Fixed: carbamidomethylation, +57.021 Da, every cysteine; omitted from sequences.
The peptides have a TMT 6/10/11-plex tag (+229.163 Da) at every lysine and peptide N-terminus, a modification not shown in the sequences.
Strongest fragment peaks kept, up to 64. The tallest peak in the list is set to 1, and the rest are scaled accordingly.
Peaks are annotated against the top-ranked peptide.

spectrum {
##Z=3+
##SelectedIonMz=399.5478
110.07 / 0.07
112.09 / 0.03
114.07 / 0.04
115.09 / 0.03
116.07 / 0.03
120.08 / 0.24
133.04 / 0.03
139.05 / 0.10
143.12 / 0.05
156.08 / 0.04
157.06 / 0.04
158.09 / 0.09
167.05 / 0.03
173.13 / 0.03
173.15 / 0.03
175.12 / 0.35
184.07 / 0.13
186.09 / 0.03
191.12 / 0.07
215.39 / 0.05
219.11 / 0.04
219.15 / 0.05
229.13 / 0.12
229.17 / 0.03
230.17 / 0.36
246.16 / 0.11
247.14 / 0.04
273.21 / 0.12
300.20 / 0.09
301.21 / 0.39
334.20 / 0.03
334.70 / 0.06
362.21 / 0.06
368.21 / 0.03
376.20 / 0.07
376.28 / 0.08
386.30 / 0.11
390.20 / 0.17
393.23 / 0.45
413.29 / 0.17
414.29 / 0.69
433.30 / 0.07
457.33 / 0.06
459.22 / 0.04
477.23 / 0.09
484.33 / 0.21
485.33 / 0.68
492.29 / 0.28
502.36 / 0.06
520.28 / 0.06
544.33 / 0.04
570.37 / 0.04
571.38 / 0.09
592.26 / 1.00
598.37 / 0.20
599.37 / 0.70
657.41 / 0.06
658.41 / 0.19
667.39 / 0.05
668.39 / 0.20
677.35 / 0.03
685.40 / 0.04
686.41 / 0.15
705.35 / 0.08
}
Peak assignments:
ion	m/z
y1 +R	175.12
y2 +A	246.16
y3 +F	393.23
y4 +V	492.29
b1 +C	390.20
b2 +S	477.23
b3 +D	592.26
b4 +I	705.35
y1-NH3	158.09
y2-NH3	229.13
y3-NH3	376.20
b2-H2O	459.22
a1	362.21
a4	677.35
imm(R-NH3)	112.09
imm(F)	120.08
imm(C(cam))	133.04
intact tag	230.17
Hits:
  CSDIVFAR, secure, 99%
Modified residues: only the fixed ones | Elemental formula: C49[13C]4H86N13[15N]O15S | Calculated mass: 1195.6222 Da | Precursor mass error: -0.6 ppm | Backbone bonds with an ion: 7 of 7 | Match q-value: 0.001 | Measured neutral mass: 1195.622 Da | Order taken from the database: none

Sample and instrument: The sample was obtained from Homo sapiens. The sample was digested using trypsin. Instrument of acquisition: Q Exactive HF-X. Note that fragments of known charge are reported as if singly charged.